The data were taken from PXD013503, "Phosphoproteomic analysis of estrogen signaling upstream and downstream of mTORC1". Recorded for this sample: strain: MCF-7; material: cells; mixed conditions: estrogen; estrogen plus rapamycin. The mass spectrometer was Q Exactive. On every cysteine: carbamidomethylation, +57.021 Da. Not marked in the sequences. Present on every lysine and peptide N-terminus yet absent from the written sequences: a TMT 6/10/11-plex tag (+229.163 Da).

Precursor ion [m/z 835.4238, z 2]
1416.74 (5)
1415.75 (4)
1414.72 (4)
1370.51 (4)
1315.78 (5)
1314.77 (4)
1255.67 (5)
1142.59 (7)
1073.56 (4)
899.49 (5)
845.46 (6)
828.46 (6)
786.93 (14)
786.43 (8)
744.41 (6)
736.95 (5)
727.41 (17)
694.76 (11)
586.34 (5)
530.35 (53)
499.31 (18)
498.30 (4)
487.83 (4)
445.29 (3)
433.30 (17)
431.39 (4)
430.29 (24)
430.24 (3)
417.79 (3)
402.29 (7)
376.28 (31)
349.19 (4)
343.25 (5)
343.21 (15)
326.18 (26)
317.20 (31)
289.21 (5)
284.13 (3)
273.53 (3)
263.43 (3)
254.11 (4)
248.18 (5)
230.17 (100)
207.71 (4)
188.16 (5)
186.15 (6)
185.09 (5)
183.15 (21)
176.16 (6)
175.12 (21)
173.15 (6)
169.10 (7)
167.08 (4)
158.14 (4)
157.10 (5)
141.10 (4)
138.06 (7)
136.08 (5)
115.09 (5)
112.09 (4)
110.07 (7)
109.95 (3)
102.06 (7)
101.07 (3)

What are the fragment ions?
  175.12 y1
  343.21 y3
  430.24 y4
  727.41 y7
  828.46 y8
  899.49 y9
  1073.56 y11
  317.20 b1
  430.29 b2
  326.18 y3-17
  1255.67 y13-98
  499.31 b3-98
  586.34 b4-98
  744.41 b6-98
  845.46 b7-98
  289.21 a1
  402.29 a2
  786.43 precursor-98(2+)
  112.09 R-17 immonium
  230.17 whole tag
  786.93 precursor-98(2+)+i

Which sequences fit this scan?
SLS[+79.9663]SSATPLSSPAR (prob. 0.95)

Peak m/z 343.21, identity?
The ion observed at m/z 343.21 is y3. It represents the last 3 residues (PAR), charge 1+.

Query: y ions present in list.
y1, y3, y4, y7, y8, y9 and y11.